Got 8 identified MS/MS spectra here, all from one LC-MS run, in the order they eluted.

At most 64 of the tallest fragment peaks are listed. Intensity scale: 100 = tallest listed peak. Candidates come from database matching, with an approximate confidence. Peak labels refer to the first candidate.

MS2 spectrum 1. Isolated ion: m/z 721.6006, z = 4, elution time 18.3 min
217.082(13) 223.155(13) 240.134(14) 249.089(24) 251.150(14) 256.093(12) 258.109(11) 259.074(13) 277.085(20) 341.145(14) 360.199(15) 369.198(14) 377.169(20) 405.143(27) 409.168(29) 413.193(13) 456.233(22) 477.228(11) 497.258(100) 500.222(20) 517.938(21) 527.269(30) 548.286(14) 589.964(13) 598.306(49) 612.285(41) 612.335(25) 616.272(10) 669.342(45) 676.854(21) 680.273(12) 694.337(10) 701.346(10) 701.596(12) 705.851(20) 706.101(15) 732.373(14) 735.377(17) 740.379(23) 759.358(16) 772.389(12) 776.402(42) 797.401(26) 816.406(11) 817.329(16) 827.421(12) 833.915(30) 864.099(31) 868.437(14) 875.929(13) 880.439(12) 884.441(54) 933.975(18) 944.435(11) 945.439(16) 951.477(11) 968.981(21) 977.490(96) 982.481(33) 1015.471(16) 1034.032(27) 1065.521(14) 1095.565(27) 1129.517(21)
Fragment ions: 497.258 -> y4, 977.490 -> y17(2+), 884.441 -> y15(2+), 776.402 -> y13(2+), 612.285 -> y5, 982.481 -> y8, 833.915 -> y14(2+), 409.168 -> b6(2+), 1095.565 -> y9, 405.143 -> b3, 1034.032 -> y18(2+), 612.335 -> y10(2+), 249.089 -> a2, 740.379 -> y6, 517.938 -> y13(3+), 968.981 -> y17-17(2+), 676.854 -> y11(2+), 277.085 -> b2, 500.222 -> b8-18(2+), 933.975 -> y16(2+), 735.377 -> y19(3+), 817.329 -> b6, 360.199 -> y3, 548.286 -> y9(2+), 868.437 -> y7, 251.150 -> internal HI, 341.145 -> b3-64, 732.373 -> y12-17(2+), 875.929 -> y15-17(2+), 413.193 -> internal FQH, 589.964 -> y15(3+), 223.155 -> internal HI-28, 259.074 -> b2-18, 217.082 -> internal TD, 680.273 -> b5, 258.109 -> internal EQ, 616.272 -> b5-64
Proposed sequence: M[+15.9949]EQFQHISVTDAQEKLNQKDHNAR
Match probability: 0.99
Likely also present: NGTDGSLSTSINAM[+15.9949]QAAASGHR (3+), giving 369.198 -> y3, 456.233 -> y4, 527.269 -> y5, 598.306 -> y6, 669.342 -> y7, 797.401 -> y8, 944.435 -> y9, 1015.471 -> y10, 1129.517 -> y11

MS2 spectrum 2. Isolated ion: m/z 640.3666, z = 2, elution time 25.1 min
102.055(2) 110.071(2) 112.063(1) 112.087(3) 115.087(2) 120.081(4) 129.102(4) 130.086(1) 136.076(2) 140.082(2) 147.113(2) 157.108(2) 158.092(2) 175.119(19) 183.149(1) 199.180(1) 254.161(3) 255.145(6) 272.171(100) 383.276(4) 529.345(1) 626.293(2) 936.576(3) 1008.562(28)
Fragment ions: 272.171 -> y2, 1008.562 -> b8, 175.119 -> y1, 255.145 -> y2-17, 383.276 -> b3, 254.161 -> y2-18, 112.087 -> immonium R-17, 158.092 -> y1-17, 157.108 -> y1-18, 626.293 -> internal PIWND, 199.180 -> a2
Proposed sequence: ILRPIWNDPR
Match probability: 0.90

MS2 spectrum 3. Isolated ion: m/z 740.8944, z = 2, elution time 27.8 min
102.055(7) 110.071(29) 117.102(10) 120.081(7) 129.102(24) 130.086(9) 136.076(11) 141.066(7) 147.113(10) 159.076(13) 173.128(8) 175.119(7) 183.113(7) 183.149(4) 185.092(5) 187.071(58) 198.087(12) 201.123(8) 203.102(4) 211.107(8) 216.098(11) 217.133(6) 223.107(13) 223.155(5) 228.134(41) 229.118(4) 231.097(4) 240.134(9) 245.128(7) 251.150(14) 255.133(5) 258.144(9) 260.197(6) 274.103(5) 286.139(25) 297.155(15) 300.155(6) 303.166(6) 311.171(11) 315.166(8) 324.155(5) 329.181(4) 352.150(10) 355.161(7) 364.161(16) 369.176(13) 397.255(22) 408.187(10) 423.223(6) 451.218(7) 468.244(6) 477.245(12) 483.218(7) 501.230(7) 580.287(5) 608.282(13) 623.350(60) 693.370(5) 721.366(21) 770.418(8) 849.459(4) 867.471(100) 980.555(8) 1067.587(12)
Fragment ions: 867.471 -> y7, 623.350 -> y5, 187.071 -> b2, 228.134 -> internal VQ, 110.071 -> immonium H, 286.139 -> b3, 129.102 -> y1-18, 397.255 -> y3, 721.366 -> internal PFPEHL, 364.161 -> internal PEH, 297.155 -> internal VQS-18, 251.150 -> internal HL, 159.076 -> a2, 608.282 -> internal PFPEH, 1067.587 -> y9, 477.245 -> internal PEHL, 198.087 -> internal QS-18, 311.171 -> internal QSI-18, 216.098 -> internal QS, 147.113 -> y1, 130.086 -> y1-17, 258.144 -> a3, 173.128 -> internal SI-28, 980.555 -> y8, 770.418 -> y6, 315.166 -> internal VQS, 201.123 -> internal SI, 211.107 -> internal EV-18, 245.128 -> internal PF, 102.055 -> immonium E, 120.081 -> immonium F, 483.218 -> b5-18, 501.230 -> b5, 183.113 -> internal SI-18, 217.133 -> internal PF-28, 260.197 -> y2, 223.155 -> internal HL-28, 229.118 -> internal EV, 849.459 -> y7-18, 329.181 -> internal QSI
Proposed sequence: GEVQSIPFPEHLK
Match probability: 0.99

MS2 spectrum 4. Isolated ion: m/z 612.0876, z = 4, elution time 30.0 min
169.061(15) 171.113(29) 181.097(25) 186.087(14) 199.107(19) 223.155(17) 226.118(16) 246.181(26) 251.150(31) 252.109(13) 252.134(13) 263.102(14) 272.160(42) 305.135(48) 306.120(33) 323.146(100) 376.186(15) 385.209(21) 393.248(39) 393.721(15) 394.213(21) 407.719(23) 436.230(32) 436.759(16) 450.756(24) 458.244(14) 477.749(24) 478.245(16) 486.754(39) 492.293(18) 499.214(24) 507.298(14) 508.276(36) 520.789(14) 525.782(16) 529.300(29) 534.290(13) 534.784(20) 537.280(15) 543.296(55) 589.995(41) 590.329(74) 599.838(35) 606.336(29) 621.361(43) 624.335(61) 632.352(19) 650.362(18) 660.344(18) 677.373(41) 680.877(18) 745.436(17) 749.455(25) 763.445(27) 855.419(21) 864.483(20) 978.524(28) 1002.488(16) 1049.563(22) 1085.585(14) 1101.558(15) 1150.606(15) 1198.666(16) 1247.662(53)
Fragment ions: 323.146 -> b3, 590.329 -> y16(3+), 624.335 -> y11(2+), 543.296 -> b11(2+), 1247.662 -> y11, 305.135 -> b3-18, 621.361 -> y5, 272.160 -> internal TGL, 677.373 -> b7, 393.248 -> y3, 486.754 -> b10(2+), 508.276 -> y4, 599.838 -> b12(2+), 306.120 -> b3-17, 436.230 -> b4, 251.150 -> internal HL, 606.336 -> b6, 171.113 -> internal LG, 978.524 -> y8, 246.181 -> y2, 749.455 -> y6, 181.097 -> internal PT-18, 477.749 -> b10-18(2+), 499.214 -> internal PTAND, 407.719 -> b8(2+), 1049.563 -> y9, 864.483 -> y7, 534.784 -> b11-17(2+), 199.107 -> internal PT, 680.877 -> y12(2+), 660.344 -> b7-17, 223.155 -> internal HL-28, 478.245 -> b10-17(2+), 1198.666 -> b12, 169.061 -> b2-17, 376.186 -> internal IDF, 1150.606 -> y10, 186.087 -> b2, 1085.585 -> b11, 263.102 -> internal DF, 458.244 -> b9(2+), 534.290 -> b11-18(2+), 252.109 -> internal NH
Proposed sequence: ANHLGLAHTGLLPTANDKIDFVK
Match probability: 0.99

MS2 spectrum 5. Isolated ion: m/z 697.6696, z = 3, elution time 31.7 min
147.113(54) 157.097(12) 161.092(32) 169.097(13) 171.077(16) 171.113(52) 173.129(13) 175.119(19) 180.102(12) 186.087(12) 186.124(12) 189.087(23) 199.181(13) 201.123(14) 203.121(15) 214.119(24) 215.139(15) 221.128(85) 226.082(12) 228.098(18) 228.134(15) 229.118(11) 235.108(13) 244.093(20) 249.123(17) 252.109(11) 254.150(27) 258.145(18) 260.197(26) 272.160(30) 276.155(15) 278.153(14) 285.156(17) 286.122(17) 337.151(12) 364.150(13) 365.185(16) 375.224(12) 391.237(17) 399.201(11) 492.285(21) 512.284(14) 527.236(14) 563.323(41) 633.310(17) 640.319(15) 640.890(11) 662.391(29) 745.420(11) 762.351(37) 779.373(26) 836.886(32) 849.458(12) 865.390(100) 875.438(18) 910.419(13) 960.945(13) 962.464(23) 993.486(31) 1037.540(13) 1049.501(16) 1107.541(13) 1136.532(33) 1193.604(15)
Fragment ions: 865.390 -> y9, 147.113 -> y1, 171.113 -> b2, 836.886 -> y17(2+), 993.486 -> y10, 272.160 -> b3, 254.150 -> b3-18, 779.373 -> y16(2+), 492.285 -> internal YSIK, 365.185 -> y3, 1193.604 -> y12, 278.153 -> y2, 910.419 -> y18(2+), 364.150 -> internal TFD, 960.945 -> y19(2+)
Proposed sequence: GITFDSGGYSIKPSGGMASMK
Match probability: 0.99

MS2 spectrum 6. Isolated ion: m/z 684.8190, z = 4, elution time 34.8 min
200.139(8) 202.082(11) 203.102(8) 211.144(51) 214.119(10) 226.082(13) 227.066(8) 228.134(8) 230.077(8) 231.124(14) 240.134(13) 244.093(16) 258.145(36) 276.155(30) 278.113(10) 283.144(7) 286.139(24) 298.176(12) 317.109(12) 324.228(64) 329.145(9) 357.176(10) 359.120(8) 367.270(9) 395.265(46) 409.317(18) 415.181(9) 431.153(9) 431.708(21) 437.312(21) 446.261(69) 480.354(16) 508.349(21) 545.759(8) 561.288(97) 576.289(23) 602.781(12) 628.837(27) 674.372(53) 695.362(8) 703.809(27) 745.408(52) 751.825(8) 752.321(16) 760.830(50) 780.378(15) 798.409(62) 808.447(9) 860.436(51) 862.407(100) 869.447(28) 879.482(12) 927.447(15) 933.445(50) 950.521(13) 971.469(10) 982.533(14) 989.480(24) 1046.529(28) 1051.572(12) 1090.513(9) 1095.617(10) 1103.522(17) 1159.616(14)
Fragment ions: 561.288 -> y5, 446.261 -> y4, 674.372 -> y6, 745.408 -> y7, 860.436 -> y8, 760.830 -> b12(2+), 258.145 -> y2-18, 276.155 -> y2, 703.809 -> b11(2+), 286.139 -> internal IDG, 989.480 -> y9, 576.289 -> b5-18, 1103.522 -> y10, 752.321 -> b12-17(2+), 244.093 -> internal NE, 780.378 -> b6, 927.447 -> b7, 226.082 -> internal NE-18, 317.109 -> internal NSD, 602.781 -> b9(2+), 202.082 -> internal NS, 357.176 -> internal LNE, 971.469 -> y9-18, 278.113 -> internal YN, 214.119 -> b2, 415.181 -> internal DAID, 1090.513 -> b8, 329.145 -> b3, 431.153 -> internal NSDN, 228.134 -> internal NL, 359.120 -> internal NED, 545.759 -> b8(2+), 751.825 -> b12-18(2+), 230.077 -> internal ND, 200.139 -> internal NL-28
Proposed sequence: VNDKHWFYNSDNLNEDAIDGLEK
Match probability: 0.99
Likely also present: LPLLAPM[+15.9949]SEVAGR (2+), giving 211.144 -> b2, 324.228 -> b3, 437.312 -> b4, 508.349 -> b5, 862.407 -> y8, 933.445 -> y9, 1046.529 -> y10, 1159.616 -> y11

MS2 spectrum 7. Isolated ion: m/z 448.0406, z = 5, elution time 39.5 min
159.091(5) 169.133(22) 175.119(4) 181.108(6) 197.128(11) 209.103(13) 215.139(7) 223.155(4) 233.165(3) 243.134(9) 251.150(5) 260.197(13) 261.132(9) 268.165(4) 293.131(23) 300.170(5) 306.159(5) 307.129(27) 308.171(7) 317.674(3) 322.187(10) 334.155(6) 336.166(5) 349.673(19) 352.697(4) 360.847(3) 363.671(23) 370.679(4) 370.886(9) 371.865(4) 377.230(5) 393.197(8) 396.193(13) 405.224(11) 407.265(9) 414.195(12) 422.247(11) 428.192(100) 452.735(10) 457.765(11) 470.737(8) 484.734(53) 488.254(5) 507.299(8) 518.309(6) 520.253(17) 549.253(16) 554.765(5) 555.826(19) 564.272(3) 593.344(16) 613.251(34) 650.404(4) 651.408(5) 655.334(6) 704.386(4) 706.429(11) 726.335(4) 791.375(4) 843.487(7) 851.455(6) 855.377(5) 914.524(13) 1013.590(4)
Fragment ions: 428.192 -> b7(2+), 484.734 -> b8(2+), 613.251 -> b5, 307.129 -> b5(2+), 363.671 -> b6(2+), 169.133 -> internal PV-28, 555.826 -> y9(2+), 520.253 -> b9(2+), 593.344 -> y4, 549.253 -> b5-64, 260.197 -> y2, 914.524 -> y7, 209.103 -> internal AH, 405.224 -> internal PVAH, 197.128 -> internal PV, 422.247 -> y6(2+), 457.765 -> y7(2+), 706.429 -> y5, 322.187 -> internal AHI, 407.265 -> y3, 370.886 -> y9(3+), 243.134 -> internal IE, 507.299 -> y8(2+), 308.171 -> internal GHI, 215.139 -> internal IE-28, 843.487 -> y6, 334.155 -> internal WF, 518.309 -> internal PVAHI, 181.108 -> internal AH-28, 855.377 -> b7, 159.091 -> immonium W, 251.150 -> internal HI, 300.170 -> internal IW, 306.159 -> internal WF-28, 554.765 -> b10-18(2+), 268.165 -> internal PVA, 223.155 -> internal HI-28, 726.335 -> b6, 791.375 -> b7-64, 1013.590 -> y8, 704.386 -> internal PVAHIW
Proposed sequence: DRM[+15.9949]GHIELASPVAHIWFLK
Match probability: 0.99

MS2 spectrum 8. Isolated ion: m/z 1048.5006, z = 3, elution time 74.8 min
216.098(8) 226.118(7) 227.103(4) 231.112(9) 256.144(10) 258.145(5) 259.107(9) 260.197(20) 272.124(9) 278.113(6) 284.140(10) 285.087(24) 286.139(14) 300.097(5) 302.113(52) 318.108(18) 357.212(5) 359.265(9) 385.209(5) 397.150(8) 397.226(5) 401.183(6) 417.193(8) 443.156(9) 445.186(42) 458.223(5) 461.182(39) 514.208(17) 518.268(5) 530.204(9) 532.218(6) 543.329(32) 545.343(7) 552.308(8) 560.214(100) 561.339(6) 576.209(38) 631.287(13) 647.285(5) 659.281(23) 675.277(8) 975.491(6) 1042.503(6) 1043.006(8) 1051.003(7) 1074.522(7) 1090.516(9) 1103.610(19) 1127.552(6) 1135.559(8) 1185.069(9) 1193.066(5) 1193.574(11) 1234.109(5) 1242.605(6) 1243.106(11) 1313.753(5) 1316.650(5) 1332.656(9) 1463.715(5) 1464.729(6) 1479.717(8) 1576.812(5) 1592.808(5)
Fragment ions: 560.214 -> b4-17, 445.186 -> b3-17, 659.281 -> b5-17, 260.197 -> y2, 286.139 -> internal DGL, 1185.069 -> y20(2+), 359.265 -> y3, 272.124 -> internal VDG, 259.107 -> b2-17, 1332.656 -> y23-18(2+), 1090.516 -> y18-17(2+), 1043.006 -> y17(2+) iso1, 545.343 -> y4, 1074.522 -> y9, 1127.552 -> y19(2+), 401.183 -> internal WDV, 1464.729 -> y12 iso1, 1042.503 -> y17(2+), 1463.715 -> y12, 1316.650 -> y11, 1576.812 -> y13, 458.223 -> internal NTEL, 385.209 -> internal VDGL
Proposed sequence: QFWDVVDGLYNTELFNKDNNGEWVLK
Match probability: 0.90

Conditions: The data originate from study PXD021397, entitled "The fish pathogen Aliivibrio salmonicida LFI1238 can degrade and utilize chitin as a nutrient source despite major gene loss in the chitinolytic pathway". The material is from Aliivibrio salmonicida LFI1238. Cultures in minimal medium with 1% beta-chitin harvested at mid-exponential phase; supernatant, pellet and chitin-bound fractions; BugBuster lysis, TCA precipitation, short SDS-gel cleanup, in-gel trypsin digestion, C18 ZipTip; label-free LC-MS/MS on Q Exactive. Experimental condition: strain: LFI1238; medium: minimal medium with 1% beta-chitin as sole carbon source; time: mid-exponential phase. Proteins were subjected to digestion with trypsin. Run on Q Exactive, fragmented with HCD.